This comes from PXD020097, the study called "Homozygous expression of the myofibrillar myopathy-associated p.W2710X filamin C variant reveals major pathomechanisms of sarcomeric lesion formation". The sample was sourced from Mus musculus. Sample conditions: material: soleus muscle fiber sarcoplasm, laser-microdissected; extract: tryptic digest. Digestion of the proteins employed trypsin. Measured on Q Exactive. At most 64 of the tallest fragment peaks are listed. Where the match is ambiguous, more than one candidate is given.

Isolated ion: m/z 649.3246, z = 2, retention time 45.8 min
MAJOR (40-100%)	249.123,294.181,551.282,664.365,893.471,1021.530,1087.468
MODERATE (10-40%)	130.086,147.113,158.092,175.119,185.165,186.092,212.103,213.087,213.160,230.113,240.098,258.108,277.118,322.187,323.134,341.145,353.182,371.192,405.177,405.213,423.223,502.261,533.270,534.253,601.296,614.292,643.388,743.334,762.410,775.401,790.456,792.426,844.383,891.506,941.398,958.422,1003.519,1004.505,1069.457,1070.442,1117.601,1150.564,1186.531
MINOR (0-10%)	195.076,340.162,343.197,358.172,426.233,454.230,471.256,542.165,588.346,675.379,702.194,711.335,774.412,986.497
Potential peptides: {"FEQTQIQEFK": "99%"}
Formula: C59H88N14O19
Calculated mass: 1296.6350 Da
Mass error: -0.3 ppm
Share of listed intensity explained: 57%
Cleavages seen: 9 of 9
Observed mass: 1296.635 Da
Order not fixed by the main ion series: none
Fragment matches: 130.086 is y1-NH3, 147.113 is y1, 212.103 is int QT-H2O, 230.113 is int QT, 240.098 is int EQ-H2O, 249.123 is a2, 258.108 is int EQ, 277.118 is b2, 294.181 is y2, 340.162 is int QTQ-H2O, 343.197 is int TQI, 353.182 is int IQE-H2O, 358.172 is int QTQ, 371.192 is int IQE, 405.177 is b3, 405.213 is y3-H2O, 423.223 is y3, 471.256 is int QTQI, 502.261 is y8-H2O²⁺, 533.270 is y4-H2O, 534.253 is y4-NH3, 551.282 is y4, 664.365 is y5, 774.412 is y6-H2O, 775.401 is y6-NH3, 792.426 is y6, 893.471 is y7, 1003.519 is y8-H2O, 1004.505 is y8-NH3, 1021.530 is y8, 1150.564 is y9
Likely co-fragmented peptide: LVENTEYEFR/2 at m/z 650.31, with 175.119 is y1, 213.160 is b2, 322.187 is y2, 614.292 is y4, 743.334 is y5, 844.383 is y6, 958.422 is y7, 1087.468 is y8, 1186.531 is y9